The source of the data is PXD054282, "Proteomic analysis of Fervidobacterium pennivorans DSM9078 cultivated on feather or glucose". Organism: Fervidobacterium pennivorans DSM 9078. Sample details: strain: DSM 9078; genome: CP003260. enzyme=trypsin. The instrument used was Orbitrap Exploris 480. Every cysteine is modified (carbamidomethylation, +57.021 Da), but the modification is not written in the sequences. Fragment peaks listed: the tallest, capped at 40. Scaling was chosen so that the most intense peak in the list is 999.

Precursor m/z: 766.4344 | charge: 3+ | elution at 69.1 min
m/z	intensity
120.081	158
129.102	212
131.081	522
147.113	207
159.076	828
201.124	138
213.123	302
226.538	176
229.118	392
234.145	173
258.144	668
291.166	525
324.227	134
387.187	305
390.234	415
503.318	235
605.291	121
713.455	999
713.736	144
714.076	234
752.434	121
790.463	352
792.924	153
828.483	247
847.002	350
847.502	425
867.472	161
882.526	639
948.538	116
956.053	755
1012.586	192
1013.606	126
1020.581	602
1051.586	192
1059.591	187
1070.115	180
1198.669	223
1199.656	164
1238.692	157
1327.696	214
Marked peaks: 713.455 y7 | 159.076 b2 | 956.053 y18 2+ | 258.144 b3 | 882.526 y17 2+ | 1020.581 y19 2+ | 291.166 y3 | 131.081 a2 | 847.502 y16 2+ M+1 | 390.234 y4 | 229.118 VE internal | 790.463 y15 2+ | 847.002 y16 2+ | 387.187 b4 | 828.483 y8 | 503.318 y5 | 129.102 y1-H2O | 147.113 y1 | 1059.591 b10 | 1070.115 y20 2+ | 234.145 y2 | 120.081 imm(F) | 1238.692 y12 | 792.924 b15 2+ | 201.124 VE-CO internal | 324.227 PIL internal | 605.291 b6
Match: SAVEFAIGRKPEAIDPILVGSK (confident, 99%)
PTMs: none
Theoretical neutral mass: 2296.2791 Da
Explained intensity: 81%
Protein: Zn-dependent protease-like protein (Ferpe_1908, H9UEL4)
Protein positions: 182-203
Species: Fervidobacterium pennivorans
Order not shown by the fragments: S1-A2, G8-K10, P11-I14, P16-I17